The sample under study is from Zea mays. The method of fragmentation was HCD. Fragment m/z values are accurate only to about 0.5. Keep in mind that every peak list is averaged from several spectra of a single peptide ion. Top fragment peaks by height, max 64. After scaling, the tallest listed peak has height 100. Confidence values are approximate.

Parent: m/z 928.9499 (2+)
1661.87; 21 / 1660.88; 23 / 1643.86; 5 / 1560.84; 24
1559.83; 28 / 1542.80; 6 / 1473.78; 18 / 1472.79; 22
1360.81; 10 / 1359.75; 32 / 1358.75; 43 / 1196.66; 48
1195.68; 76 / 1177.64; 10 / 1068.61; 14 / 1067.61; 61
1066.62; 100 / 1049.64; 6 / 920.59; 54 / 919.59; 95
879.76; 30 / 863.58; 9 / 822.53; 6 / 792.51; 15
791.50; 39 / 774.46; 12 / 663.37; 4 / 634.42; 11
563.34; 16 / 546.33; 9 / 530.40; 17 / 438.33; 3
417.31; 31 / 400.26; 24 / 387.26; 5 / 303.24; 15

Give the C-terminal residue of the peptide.
Arginine [R].

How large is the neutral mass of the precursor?
1855.885 Da, i.e. (m/z − 1.00728) × 2.

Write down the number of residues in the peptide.
16 residues.

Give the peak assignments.
y2+ 303.24, y3-NH3+ 400.26, y3+ 417.31, y4+ 530.40, a6+ 634.42, b7-NH3+ or y6-NH3+ 774.46, y6+ 791.50, y6+ isotope 792.51, y15++ 879.76, y8+ 919.59, y8+ isotope 920.59, y9+ 1066.62, y9+ isotope 1067.61, y10-H2O+ 1177.64, y10+ 1195.68, y10+ isotope 1196.66, y11+ 1358.75, y11+ isotope 1359.75, y12+ 1472.79, y12+ isotope 1473.78, y13-NH3+ 1542.80, y13+ 1559.83, y13+ isotope 1560.84, y14-NH3+ 1643.86, y14+ 1660.88, y14+ isotope 1661.87

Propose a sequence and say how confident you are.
{"VPTSNYEFGANFINQR": "99%"}

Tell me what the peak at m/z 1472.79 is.
The peak at m/z 1472.79 belongs to y12+, i.e. the last 12 residues (NYEFGANFINQR), charge 1+.

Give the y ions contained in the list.
y2, y3, y4, y6, y8, y9, y10, y11, y12, y13, y14 and y15.

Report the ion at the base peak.
Identity of m/z 1066.62: y9+ - the last 9 residues (FGANFINQR), charge 1+.